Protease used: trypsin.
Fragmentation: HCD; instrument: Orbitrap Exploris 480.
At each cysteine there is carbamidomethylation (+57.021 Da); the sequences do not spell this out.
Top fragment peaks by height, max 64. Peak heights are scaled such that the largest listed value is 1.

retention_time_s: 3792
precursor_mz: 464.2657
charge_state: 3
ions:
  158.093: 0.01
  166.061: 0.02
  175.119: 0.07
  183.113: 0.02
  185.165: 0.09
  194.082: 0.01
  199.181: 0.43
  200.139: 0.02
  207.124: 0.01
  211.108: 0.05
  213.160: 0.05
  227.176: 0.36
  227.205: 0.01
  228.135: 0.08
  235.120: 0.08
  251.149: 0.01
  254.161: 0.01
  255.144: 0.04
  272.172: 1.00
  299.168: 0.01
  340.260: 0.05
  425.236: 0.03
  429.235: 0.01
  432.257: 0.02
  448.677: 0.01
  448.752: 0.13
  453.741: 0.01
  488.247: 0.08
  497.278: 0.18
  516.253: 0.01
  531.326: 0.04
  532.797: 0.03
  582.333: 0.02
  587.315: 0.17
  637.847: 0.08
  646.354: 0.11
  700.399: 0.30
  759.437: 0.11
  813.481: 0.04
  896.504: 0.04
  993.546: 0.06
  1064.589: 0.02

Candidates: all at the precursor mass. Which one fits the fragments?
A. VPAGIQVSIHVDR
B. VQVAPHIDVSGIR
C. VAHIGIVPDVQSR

Answer B: VQVAPHIDVSGIR. Tally of matched b and y ions: 2 for A, 13 for B and 2 for C.

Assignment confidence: high, 99%
Peak annotations: 497.278 y9(2+), 448.752 y8(2+), 646.354 y6, 759.437 y7, 228.135 b2, 637.847 y12-NH3(2+), 175.119 y1, 993.546 y9, 211.108 b2-NH3, 896.504 y8, 531.326 y5, 532.797 y10(2+), 200.139 a2, 582.333 y11(2+), 432.257 y4, 1064.589 y10, 158.093 y1-NH3
Looks chimeric with: LLIVTDPR, 2+, precursor 463.79. Ions: 227.176 b2, 272.172 y2, 340.260 b3, 488.247 y4, 587.315 y5, 700.399 y6, 813.481 y7